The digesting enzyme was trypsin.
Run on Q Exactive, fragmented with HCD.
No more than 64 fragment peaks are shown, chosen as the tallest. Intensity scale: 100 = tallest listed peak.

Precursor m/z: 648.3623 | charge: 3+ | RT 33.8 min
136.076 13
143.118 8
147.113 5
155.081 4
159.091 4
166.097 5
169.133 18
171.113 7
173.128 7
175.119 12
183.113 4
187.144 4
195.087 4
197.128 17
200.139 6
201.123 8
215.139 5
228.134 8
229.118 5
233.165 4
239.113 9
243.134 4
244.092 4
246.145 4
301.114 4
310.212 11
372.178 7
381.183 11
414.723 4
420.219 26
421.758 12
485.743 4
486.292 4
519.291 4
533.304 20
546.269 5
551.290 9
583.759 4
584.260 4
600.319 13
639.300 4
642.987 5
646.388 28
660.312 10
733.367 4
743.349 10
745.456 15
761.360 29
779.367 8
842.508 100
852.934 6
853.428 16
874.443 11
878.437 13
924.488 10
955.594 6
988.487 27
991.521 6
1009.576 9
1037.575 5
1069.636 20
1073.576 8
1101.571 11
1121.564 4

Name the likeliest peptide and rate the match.
M(+15.99)RELNTLNLPVLLGTSR
Estimated confidence: 99%
Lower-ranked matches: none

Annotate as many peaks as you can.
int LG-CO (143.118), int PV-CO (169.133), int LG (171.113), y1+ (175.119), int TL-CO (187.144), int PV (197.128), int LN-CO (200.139), int TL (215.139), int LN (228.134), int EL (243.134), int LPV (310.212), b6-H2O++ (372.178), b6++ (381.183), y4+ (420.219), y8++ (421.758), b8-H2O++ (485.743), y5+ (533.304), b4+ (546.269), b9++ (551.290), y6+ (646.388), b5+ (660.312), a6+ (733.367), b6-H2O+ (743.349), y7+ (745.456), b6+ (761.360), y8+ (842.508), b7+ (874.443), b8-CH4SO+ (924.488), y9+ (955.594), b8+ (988.487), b9-CH4SO+ (1037.575), y10+ (1069.636), a9+ (1073.576), b9+ (1101.571)